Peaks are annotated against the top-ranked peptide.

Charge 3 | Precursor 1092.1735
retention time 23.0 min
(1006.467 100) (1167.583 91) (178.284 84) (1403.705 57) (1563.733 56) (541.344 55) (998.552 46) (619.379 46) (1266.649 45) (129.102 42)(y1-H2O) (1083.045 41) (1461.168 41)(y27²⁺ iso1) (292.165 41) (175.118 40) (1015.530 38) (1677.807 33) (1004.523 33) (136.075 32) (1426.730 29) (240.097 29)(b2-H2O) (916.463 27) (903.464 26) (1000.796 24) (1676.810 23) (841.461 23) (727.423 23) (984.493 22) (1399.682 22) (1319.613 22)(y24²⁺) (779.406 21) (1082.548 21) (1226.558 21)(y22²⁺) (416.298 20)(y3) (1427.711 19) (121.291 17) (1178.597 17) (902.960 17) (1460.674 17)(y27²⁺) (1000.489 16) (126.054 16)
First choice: [Acetyl]-TNPPGQSVSANTVAESHEGEFGC[Carbamidomethyl]TLMDLRK
Reliability: 0.60
Not ruled out: none

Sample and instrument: The sample material stems from Mus musculus. Conditions of this sample: material: chromatoid body from testis; genotype: Smg6 germ-cell conditional knockout (Ngn3-Cre); extract: DDX4 immunoprecipitation (chromatoid body isolation). Protease used: trypsin. MS/MS on LTQ Orbitrap Elite, fragmentation by HCD.